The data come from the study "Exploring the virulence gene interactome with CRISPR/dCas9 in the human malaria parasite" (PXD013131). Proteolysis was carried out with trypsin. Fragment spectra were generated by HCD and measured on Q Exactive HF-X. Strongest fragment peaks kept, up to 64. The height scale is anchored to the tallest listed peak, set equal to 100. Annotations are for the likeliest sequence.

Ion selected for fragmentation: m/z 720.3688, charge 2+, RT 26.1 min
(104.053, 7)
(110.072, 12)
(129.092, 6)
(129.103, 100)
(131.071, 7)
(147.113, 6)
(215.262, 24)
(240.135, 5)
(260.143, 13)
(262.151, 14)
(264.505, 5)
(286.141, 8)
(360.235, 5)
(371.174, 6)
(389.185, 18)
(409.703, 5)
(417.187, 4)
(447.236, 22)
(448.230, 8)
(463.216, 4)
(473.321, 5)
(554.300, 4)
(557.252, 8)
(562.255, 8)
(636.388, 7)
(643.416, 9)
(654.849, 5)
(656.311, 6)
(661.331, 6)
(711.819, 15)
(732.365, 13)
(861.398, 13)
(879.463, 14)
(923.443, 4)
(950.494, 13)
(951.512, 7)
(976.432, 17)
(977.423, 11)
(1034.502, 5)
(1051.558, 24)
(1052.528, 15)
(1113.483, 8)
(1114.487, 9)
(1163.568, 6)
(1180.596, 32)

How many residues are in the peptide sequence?
Length: 12 residues.

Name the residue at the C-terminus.
Lysine, i.e. K.

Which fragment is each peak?
m/z 147.11: y1 +K
m/z 360.24: y3 +GR
m/z 473.32: y4 +L
m/z 636.39: y5 +Y
m/z 879.46: y7 +EN
m/z 950.49: y8 +A
m/z 1051.56: y9 +T
m/z 1180.60: y10 +E
m/z 654.85: y11^2+ +K
m/z 260.14: b2 +MK
m/z 389.19: b3 +E
m/z 129.10: y1-H2O
m/z 1163.57: y10-NH3
m/z 371.17: b3-H2O
m/z 104.05: imm M

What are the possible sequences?
MKETAENYLGRK
Est. probability: 99%

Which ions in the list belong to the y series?
y1, y3, y4, y5, y7, y8, y9, y10 and y11.

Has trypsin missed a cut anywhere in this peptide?
Count: 2. Location: after K2 and R11.

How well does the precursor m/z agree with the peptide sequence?
Calculated m/z: 720.3692; error: -0.6 ppm.